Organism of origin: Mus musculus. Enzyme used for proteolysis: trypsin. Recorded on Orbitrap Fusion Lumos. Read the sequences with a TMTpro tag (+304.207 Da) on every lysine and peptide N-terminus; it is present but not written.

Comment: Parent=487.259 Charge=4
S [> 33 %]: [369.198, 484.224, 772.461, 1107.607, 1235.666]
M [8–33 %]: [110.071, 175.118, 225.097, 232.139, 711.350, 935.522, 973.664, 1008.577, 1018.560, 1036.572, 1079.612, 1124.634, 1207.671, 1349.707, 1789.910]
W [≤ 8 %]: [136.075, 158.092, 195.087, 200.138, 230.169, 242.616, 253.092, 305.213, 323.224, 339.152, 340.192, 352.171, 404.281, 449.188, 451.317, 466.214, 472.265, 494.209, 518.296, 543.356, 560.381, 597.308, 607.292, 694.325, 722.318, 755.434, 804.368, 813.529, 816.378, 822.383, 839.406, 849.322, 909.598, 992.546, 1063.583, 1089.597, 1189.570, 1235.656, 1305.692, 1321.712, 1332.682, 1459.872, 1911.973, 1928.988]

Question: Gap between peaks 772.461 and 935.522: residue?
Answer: The peaks are 163.061 apart, matching tyrosine (Y) with residue mass 163.063.

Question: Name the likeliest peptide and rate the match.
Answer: VRPDYTAQNLDHGR - 99%

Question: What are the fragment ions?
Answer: y1 (175.118) | y2 (232.139) | y3 (369.198) | y4 (484.224) | y4^2 (242.616) | y5 (597.308) | y6 (711.350) | y7 (839.406) | b1 (404.281) | b2 (560.381) | b4 (772.461) | b5 (935.522) | b6 (1036.572) | b7 (1107.607) | b8 (1235.666) | b9 (1349.707) | y1-NH3 (158.092) | y3-NH3 (352.171) | y4-H2O (466.214) | y6-NH3 (694.325) | y7-NH3 (822.383) | b2-NH3 (543.356) | b4-NH3 (755.434) | b6-H2O (1018.560) | b7-H2O (1089.597) | b9-NH3 (1332.682) | a6 (1008.577) | a7 (1079.612) | a8 (1207.671) | a9 (1321.712) | HG internal (195.087) | DH-CO internal (225.097) | DH internal (253.092) | imm H (110.071) | imm Y (136.075) | whole tag (305.213)

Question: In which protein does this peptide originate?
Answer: Small ribosomal subunit protein mS34 (Mrps34, Q9JIK9), residues 100 to 113.

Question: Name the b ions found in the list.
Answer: b1, b2, b4, b5, b6, b7, b8 and b9.

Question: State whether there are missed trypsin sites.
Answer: Missed sites: 0.

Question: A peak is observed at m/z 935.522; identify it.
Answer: For m/z 935.522, the assignment is b5: the first 5 residues (VRPDY), charge 1+.